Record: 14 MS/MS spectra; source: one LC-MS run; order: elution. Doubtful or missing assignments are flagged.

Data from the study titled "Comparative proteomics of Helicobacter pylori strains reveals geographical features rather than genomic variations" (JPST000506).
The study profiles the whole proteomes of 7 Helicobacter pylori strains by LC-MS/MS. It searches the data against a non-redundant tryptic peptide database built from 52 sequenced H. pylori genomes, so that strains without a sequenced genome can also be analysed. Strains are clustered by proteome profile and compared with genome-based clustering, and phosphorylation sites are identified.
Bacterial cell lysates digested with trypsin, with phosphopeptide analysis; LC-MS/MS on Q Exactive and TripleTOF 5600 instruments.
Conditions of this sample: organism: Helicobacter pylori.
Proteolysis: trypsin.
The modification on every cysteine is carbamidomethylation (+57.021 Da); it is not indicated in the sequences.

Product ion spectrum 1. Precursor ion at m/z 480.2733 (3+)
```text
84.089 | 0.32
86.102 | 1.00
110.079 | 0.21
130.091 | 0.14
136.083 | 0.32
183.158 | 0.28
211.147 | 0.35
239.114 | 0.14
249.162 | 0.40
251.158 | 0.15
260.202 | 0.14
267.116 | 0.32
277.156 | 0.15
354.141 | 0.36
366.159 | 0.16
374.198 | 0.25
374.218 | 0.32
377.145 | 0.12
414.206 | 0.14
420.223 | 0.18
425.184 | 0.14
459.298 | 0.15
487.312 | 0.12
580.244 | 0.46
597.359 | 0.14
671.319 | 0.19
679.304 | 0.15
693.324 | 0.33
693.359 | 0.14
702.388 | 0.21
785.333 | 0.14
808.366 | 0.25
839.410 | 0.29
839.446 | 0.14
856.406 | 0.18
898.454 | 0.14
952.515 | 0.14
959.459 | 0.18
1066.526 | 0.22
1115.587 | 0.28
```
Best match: IPLYIHEQNAIK (fairly high, 95%)
PTMs: none
Theoretical neutral mass: 1437.7980 Da
Mass error: +0.0 ppm
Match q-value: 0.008
Matched peaks: y2 = 260.202, y6 = 702.388, y7 = 839.446, y7++ = 420.223, y8 = 952.515, y9 = 1115.587, b2 = 211.147, b4 = 487.312, y1-NH3 = 130.091, a2 = 183.158, a4 = 459.298

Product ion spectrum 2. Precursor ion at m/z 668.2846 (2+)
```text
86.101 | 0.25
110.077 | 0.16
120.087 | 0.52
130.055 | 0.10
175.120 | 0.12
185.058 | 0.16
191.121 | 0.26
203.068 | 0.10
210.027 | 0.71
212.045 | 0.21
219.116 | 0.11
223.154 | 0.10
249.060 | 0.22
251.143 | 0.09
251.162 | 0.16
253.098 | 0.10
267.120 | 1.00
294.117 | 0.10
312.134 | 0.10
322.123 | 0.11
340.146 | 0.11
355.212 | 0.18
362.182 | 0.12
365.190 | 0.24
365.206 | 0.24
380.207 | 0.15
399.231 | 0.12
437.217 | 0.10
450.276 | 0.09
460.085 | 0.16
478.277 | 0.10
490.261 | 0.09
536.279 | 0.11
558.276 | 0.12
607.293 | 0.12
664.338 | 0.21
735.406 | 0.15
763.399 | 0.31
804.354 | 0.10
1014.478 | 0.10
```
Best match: no reliable match

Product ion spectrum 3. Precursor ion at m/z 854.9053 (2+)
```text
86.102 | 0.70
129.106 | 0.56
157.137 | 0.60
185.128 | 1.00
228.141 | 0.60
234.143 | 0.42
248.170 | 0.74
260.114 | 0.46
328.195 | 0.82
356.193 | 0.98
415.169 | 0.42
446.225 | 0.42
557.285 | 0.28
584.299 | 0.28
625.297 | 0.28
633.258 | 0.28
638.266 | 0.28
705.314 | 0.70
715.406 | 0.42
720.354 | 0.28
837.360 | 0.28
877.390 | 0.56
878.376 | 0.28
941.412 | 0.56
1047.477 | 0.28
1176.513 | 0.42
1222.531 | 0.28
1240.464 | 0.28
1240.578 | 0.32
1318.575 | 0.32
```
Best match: IAGNLEGITAMQM[Oxidation]DTK (low, 60%); or IAGNLEGITAM[Oxidation]QMDTK (very low, 30%)
Matched peaks (top candidate): y2 = 248.170, y5 = 638.266, y8 = 941.412, y11 = 1240.578, b2 = 185.128, b4 = 356.193, y1-H2O = 129.106, y4-CH4SO = 446.225, y11-H2O = 1222.531, a2 = 157.137, a4 = 328.195

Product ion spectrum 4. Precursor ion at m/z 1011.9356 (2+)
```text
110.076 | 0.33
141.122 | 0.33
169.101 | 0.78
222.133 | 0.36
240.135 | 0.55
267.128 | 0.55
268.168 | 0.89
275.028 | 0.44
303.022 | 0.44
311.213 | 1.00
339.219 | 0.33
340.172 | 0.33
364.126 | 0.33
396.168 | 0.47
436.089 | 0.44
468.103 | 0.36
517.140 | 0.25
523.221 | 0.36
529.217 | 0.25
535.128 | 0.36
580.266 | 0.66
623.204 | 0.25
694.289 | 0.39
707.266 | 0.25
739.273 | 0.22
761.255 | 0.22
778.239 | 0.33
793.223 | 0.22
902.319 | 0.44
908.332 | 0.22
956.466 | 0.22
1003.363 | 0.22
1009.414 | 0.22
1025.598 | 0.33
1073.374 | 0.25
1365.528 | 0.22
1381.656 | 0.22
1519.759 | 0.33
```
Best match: no reliable match

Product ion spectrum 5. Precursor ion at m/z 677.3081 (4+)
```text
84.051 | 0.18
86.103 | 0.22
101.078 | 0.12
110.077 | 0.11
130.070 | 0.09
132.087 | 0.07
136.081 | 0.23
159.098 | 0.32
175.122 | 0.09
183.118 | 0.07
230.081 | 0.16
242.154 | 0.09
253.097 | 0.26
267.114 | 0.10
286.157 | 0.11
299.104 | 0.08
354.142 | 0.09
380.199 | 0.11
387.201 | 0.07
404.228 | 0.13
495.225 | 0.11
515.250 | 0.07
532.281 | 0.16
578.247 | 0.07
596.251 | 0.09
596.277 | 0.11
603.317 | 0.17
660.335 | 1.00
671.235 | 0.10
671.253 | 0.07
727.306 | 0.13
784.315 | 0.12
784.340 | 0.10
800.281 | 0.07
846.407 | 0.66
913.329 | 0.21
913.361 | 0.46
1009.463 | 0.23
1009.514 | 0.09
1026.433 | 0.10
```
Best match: no confident match

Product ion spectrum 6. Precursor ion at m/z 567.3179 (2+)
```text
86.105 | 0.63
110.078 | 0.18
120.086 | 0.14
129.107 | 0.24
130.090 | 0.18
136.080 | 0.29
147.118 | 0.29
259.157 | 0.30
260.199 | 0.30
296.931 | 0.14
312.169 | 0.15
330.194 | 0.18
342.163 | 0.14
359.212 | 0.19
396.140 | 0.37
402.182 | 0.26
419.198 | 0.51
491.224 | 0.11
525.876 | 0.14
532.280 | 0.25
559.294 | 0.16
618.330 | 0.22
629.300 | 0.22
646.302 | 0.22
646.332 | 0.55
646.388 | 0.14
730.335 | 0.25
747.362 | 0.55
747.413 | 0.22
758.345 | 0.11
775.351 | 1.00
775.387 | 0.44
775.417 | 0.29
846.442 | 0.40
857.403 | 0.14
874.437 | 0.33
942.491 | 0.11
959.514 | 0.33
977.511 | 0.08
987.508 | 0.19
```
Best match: RFDLNEVLK (fairly high, 95%)
PTMs: none
Theoretical neutral mass: 1132.6241 Da
Mass error: -2.5 ppm
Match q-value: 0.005
Matched peaks: y1 = 147.118, y2 = 260.199, y8 = 977.511, b3 = 419.198, b4 = 532.280, b5 = 646.332, b6 = 775.387, b7 = 874.437, b8 = 987.508, y1-NH3 = 130.090, y8-H2O = 959.514, b3-NH3 = 402.182, b5-NH3 = 629.300, b6-NH3 = 758.345, b7-NH3 = 857.403, a5 = 618.330, a7 = 846.442

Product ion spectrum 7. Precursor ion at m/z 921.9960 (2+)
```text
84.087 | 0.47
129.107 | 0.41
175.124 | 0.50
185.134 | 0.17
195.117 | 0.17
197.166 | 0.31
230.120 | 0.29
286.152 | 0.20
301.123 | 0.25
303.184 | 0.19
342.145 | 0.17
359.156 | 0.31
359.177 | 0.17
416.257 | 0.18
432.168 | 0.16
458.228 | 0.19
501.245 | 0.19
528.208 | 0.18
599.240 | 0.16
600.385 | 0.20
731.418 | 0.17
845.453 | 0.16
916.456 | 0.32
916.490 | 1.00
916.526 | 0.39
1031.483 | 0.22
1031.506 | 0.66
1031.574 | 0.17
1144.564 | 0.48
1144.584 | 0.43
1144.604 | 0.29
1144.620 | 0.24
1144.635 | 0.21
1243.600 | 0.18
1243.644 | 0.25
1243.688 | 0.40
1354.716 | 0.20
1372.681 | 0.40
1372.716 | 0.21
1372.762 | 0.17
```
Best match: KLTQEVIDANMLAIQR (high, 99%)
PTMs: none
Theoretical neutral mass: 1842.0033 Da
Mass error: -14.0 ppm
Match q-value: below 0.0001
Matched peaks: y1 = 175.124, y2 = 303.184, y3 = 416.257, y5 = 600.385, y6 = 731.418, y7 = 845.453, y8 = 916.490, y9 = 1031.506, y10 = 1144.620, y11 = 1243.688, y12 = 1372.716, b11 = 1243.644, y2-NH3 = 286.152, y12-H2O = 1354.716, int(TQE) = 359.156, int(NML) = 359.177, int(TQEV) = 458.228

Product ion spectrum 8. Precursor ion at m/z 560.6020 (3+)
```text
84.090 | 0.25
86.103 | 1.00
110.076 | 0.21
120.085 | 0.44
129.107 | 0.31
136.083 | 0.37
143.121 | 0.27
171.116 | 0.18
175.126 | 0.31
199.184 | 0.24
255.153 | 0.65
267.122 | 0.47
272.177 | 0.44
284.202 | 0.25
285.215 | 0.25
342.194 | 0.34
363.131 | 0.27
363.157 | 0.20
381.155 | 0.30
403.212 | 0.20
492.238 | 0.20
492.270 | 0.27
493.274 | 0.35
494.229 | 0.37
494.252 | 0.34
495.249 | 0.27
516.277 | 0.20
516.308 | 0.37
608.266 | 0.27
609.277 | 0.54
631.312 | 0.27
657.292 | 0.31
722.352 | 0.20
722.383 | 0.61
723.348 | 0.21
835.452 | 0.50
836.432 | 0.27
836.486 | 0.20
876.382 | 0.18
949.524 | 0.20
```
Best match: HENIYFSSADLMPR (fairly high, 95%)
PTMs: none
Theoretical neutral mass: 1678.7773 Da
Mass error: +4.1 ppm
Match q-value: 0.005
Matched peaks: y1 = 175.126, y2 = 272.177, y3 = 403.212, y4 = 516.308, y5 = 631.312, b3 = 381.155, b4 = 494.229, b5 = 657.292, y2-NH3 = 255.153, b3-H2O = 363.131

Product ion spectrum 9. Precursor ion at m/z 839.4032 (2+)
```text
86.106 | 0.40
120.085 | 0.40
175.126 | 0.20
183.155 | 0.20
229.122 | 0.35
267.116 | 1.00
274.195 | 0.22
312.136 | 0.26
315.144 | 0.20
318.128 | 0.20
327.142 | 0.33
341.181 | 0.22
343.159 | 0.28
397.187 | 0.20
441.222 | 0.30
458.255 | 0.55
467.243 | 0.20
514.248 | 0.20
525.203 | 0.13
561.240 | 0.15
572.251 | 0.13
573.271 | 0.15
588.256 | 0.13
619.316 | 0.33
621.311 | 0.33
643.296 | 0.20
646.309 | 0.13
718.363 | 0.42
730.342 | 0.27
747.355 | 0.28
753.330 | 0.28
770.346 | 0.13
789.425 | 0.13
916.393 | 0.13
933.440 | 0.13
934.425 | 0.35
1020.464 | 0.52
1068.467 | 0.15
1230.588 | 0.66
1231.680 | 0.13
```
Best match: no reliable match

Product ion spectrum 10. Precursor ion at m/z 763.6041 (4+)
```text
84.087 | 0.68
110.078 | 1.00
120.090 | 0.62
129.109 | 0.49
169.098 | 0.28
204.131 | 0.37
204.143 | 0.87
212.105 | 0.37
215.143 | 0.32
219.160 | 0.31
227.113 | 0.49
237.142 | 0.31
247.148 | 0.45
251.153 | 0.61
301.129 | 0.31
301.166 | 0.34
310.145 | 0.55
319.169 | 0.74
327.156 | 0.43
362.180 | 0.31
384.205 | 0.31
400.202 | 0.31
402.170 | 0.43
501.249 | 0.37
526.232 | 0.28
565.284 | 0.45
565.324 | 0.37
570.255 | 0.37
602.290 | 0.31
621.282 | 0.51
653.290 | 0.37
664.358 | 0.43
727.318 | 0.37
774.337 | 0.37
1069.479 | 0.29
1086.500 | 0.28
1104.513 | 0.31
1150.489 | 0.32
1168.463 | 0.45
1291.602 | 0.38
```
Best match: KDM[Oxidation]QFNDTTAHIEVNPETYHVFVDGK (fairly high, 90%)
PTMs: oxidation on M3
Theoretical neutral mass: 3050.4080 Da
Mass error: -6.8 ppm
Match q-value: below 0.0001
Matched peaks: y2 = 204.131, y3 = 319.169, y5 = 565.284, y6 = 664.358, y11 = 1291.602, b10 = 1168.463, b11++ = 653.290, b13++ = 774.337, y4-H2O = 400.202, b3-CH4SO = 327.156, b5-CH4SO = 602.290, b10-H2O = 1150.489, int(TAH) = 310.145, int(TYH) = 402.170

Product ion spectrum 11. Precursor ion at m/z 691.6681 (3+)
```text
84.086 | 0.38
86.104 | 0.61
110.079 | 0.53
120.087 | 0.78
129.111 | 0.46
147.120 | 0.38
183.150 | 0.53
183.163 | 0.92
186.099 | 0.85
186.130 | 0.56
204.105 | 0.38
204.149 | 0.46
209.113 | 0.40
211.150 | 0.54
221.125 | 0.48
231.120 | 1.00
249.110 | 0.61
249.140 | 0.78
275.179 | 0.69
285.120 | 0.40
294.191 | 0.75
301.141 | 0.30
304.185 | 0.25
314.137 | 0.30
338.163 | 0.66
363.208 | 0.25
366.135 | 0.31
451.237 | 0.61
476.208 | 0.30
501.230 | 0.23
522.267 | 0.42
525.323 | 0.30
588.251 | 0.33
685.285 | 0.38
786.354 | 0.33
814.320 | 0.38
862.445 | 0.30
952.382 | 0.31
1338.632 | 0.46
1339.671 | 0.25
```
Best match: EFPLTFPSEYHAEHLAGK (fairly high, 90%)
PTMs: none
Theoretical neutral mass: 2072.0003 Da
Mass error: -8.6 ppm
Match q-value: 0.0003
Matched peaks: y1 = 147.120, y3 = 275.179, y5 = 525.323, y7++ = 363.208, y8 = 862.445, y12 = 1338.632, y2-H2O = 186.130

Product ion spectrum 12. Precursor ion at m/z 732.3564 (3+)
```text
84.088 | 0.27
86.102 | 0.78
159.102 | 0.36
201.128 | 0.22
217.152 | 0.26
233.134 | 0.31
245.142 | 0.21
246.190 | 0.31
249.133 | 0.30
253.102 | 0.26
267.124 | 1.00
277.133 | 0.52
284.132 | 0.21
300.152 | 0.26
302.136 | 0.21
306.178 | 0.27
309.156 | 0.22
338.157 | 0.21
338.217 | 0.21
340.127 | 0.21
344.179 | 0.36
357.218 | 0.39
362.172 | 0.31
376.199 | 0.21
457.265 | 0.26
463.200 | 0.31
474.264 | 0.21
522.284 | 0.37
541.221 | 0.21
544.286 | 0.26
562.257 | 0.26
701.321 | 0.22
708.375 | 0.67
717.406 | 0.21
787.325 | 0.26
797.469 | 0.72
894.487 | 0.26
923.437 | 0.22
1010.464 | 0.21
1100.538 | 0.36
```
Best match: unknown

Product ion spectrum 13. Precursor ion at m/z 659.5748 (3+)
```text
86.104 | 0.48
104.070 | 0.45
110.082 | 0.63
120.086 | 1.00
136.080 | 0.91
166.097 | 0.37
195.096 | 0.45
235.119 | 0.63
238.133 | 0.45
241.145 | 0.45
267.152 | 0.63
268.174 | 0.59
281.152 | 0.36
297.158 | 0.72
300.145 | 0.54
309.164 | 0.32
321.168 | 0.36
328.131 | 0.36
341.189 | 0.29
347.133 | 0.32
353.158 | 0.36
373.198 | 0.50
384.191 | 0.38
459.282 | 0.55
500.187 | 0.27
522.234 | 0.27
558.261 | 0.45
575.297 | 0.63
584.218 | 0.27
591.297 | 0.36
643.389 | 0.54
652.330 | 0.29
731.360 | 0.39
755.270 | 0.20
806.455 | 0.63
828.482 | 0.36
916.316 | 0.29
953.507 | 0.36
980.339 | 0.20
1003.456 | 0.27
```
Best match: not identified

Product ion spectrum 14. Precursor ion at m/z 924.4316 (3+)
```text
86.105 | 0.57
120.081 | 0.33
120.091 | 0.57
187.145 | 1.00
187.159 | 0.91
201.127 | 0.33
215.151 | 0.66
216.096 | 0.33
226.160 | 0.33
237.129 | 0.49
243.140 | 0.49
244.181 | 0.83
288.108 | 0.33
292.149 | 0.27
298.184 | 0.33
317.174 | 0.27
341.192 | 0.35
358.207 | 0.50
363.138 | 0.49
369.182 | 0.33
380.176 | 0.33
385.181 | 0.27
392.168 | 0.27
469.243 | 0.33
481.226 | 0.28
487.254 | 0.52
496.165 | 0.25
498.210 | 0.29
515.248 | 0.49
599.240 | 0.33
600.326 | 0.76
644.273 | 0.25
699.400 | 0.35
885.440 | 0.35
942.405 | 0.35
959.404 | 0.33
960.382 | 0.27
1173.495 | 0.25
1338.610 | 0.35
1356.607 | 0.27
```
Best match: TLTYQNHTYSFLSDNTGEVLENPK (fairly high, 90%)
PTMs: none
Theoretical neutral mass: 2770.3086 Da
Mass error: -12.8 ppm
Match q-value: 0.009
Matched peaks: y3 = 358.207, y4 = 487.254, y5 = 600.326, y6 = 699.400, y8 = 885.440, b11 = 1356.607, y3-NH3 = 341.192, y4-H2O = 469.243, y5-NH3++ = 292.149, b3-H2O = 298.184, b8-NH3 = 942.405, b11-H2O = 1338.610, a2 = 187.145, imm. F = 120.081